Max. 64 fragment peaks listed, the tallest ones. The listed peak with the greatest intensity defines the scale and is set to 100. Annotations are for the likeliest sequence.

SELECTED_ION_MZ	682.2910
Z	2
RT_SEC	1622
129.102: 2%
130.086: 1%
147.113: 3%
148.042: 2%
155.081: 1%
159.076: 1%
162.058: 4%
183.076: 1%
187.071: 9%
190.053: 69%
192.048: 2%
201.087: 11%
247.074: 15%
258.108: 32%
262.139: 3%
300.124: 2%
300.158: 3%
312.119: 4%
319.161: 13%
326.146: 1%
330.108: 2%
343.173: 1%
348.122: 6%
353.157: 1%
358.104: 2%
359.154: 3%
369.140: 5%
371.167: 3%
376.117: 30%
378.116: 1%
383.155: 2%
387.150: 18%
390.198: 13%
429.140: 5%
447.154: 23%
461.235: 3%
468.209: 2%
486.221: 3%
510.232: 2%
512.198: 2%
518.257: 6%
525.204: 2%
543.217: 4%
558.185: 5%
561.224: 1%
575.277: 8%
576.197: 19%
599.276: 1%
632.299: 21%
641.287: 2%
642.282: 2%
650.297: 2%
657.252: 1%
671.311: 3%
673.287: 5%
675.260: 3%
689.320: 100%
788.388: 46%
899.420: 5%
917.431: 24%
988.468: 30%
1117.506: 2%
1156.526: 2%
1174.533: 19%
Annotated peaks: 129.102 -> y1-H2O; 130.086 -> y1-NH3; 147.113 -> y1; 159.076 -> int(GE-CO); 162.058 -> a1; 183.076 -> b2-CH4SO; 187.071 -> int(GE); 190.053 -> b1; 201.087 -> int(EA); 247.074 -> b2; 258.108 -> int(GEA); 262.139 -> y2; 312.119 -> b3-CH4SO; 319.161 -> y3; 348.122 -> a3; 358.104 -> b3-H2O; 376.117 -> b3; 383.155 -> b4-CH4SO; 387.150 -> int(GEAE); 390.198 -> y4; 429.140 -> b4-H2O; 447.154 -> b4; 461.235 -> y5; 486.221 -> y12-NH3++; 512.198 -> b5-CH4SO; 518.257 -> y6; 558.185 -> b5-H2O; 575.277 -> y7; 576.197 -> b5; 632.299 -> y8; 650.297 -> p-CH4SO++; 657.252 -> b6-H2O; 671.311 -> y9-H2O; 673.287 -> p-H2O++; 675.260 -> b6; 689.320 -> y9; 788.388 -> y10; 899.420 -> y11-H2O; 917.431 -> y11; 988.468 -> y12; 1117.506 -> y13; 1156.526 -> y14-H2O; 1174.533 -> y14
Ranking:
  (+42.01)-M(+15.99)GEAEVGGGGAAGDK	confident, 99%
Modifications: acetylation on the N-terminus and oxidation on M1
Theoretical neutral mass: 1362.5722 Da
Precursor error: -3.5 ppm
Bonds covered: 14 of 14
Protein: MRG/MORF4L-binding protein (MRGBP, Q9NV56)
Species: Homo sapiens
Measured neutral mass: 1362.567 Da

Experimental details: The sample under study is from Homo sapiens. The digestion used trypsin. The fragments were produced by HCD.